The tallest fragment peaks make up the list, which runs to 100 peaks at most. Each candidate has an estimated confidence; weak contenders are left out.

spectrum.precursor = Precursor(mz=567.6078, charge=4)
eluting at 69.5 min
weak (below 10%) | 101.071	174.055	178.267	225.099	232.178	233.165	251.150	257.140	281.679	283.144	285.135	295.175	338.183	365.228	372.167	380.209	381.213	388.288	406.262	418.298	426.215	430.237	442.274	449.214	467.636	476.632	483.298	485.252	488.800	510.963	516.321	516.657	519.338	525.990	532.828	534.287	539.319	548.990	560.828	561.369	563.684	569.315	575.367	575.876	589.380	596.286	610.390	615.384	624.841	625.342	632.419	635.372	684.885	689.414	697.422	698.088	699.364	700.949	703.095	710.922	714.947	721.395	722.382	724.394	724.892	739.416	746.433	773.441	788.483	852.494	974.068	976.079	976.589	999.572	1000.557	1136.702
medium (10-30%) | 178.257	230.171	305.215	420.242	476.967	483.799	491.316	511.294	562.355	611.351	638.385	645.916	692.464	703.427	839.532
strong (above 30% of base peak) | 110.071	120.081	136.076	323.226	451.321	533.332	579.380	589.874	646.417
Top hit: (+304.21)-GGDK(+304.21)VLLHFIQK(+304.21)
Chance of being right: 99%
Not ruled out: none
Mods: a TMTpro tag on the N-terminus, a TMTpro tag on K4 and a TMTpro tag on K12
Theoretical neutral mass: 2266.3983 Da
Precursor error: +1.7 ppm
Cleavages seen: 9 of 11
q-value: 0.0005
Taxon: Mus musculus
Observed mass: 2266.402 Da
Order taken from the database: G1-D3
Labelled peaks:
101.071: Q immonium
110.071: H immonium
120.081: F immonium
251.150: internal LH
257.140: internal HF-CO
281.679: y2-NH3^2
285.135: internal HF
305.215: cleaved tag
451.321: y1
476.967: b8^3
483.799: b4^2
488.800: y5^2
525.990: b9^3
533.332: b5^2
534.287: b3
561.369: y2-H2O
562.355: y2-NH3
563.684: b10^3
579.380: y2
589.874: b6^2
646.417: b7^2
692.464: y3
714.947: b8^2
788.483: b9^2
839.532: y4
976.589: y5

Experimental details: The sample under study is from Mus musculus. The sample: material: heart. Proteins were digested with trypsin. Spectra were recorded on Orbitrap Fusion Lumos using HCD fragmentation.